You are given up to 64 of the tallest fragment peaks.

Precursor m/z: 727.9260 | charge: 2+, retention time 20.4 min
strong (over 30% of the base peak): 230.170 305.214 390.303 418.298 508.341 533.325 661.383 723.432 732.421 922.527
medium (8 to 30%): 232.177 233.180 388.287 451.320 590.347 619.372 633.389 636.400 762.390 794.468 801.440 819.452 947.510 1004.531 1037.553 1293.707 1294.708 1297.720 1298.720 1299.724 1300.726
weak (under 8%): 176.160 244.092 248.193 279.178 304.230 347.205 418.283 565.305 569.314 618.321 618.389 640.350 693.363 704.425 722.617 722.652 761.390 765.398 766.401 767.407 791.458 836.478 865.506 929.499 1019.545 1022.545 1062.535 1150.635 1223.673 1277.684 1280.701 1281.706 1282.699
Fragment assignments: internal DGA 244.09 | cleaved tag 305.21 | a1+ 390.30 | b1+ 418.30 | y1+ 451.32 | y2+ 508.34 | b2+ 533.33 | b3+ 590.35 | y3-H2O+ 618.39 | y3-NH3+ 619.37 | a4+ 633.39 | y3+ 636.40 | b4+ 661.38 | a5+ 704.43 | y4+ 723.43 | b5+ 732.42 | a6+ 791.46 | y5+ 794.47 | b6-H2O+ 801.44 | b6+ 819.45 | y6+ 865.51 | y7+ 922.53 | b7-H2O+ 929.50 | b7+ 947.51 | b8+ 1004.53 | y8-H2O+ 1019.55 | y8+ 1037.55
Plausible peptides:
  (+304.21)-IDGAASQGK(+304.21), firm, 99%
Chemical formula: C50[13C]14H109N13[15N]4O20 | Calculated mass: 1453.8386 Da | Error: -0.8 ppm | Matched intensity: 70% | Cleavages seen: 8 of 8 | Protein's organism: Rattus norvegicus | Observed mass: 1453.837 Da | Order taken from the database: none

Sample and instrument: Sample: Rattus norvegicus. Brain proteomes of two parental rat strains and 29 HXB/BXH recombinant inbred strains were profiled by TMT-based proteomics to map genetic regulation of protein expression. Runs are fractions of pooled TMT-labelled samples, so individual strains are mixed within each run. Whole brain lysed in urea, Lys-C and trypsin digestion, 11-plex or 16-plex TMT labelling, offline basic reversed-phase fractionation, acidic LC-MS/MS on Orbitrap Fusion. The protease here was trypsin. Note that the data were acquired on Orbitrap Fusion with HCD fragmentation.